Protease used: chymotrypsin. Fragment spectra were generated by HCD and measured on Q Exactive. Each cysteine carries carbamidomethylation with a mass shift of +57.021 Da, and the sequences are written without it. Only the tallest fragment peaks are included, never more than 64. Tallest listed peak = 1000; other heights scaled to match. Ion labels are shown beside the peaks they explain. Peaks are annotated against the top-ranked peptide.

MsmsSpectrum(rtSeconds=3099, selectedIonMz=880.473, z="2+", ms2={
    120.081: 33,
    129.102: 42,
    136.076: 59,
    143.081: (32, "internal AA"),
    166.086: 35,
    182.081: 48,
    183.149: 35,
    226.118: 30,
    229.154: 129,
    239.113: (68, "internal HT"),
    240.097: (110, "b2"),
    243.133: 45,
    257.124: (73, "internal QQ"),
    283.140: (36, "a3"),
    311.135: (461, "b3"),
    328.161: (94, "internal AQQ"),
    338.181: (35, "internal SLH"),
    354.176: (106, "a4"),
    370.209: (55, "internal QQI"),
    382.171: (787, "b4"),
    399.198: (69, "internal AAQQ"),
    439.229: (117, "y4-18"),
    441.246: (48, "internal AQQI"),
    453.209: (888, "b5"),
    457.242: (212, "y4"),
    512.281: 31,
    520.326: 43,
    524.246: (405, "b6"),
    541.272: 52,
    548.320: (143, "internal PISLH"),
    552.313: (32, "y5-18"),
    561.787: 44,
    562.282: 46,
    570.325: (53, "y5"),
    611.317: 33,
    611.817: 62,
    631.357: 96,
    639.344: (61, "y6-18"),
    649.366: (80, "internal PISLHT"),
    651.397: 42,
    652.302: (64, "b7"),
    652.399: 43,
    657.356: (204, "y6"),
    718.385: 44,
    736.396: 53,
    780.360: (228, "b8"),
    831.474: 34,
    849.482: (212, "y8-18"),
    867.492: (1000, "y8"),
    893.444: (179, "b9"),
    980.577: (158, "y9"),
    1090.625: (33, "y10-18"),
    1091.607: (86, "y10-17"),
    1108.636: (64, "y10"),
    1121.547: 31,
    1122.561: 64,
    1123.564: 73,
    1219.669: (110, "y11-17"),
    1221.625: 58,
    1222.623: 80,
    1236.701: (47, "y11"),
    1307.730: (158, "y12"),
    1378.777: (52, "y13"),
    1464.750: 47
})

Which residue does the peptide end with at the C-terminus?
Leucine or isoleucine (L/I)

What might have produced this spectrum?
[Gln->pyro-Glu]-QQAAAAQQIPISLHTSL
Confidence: secure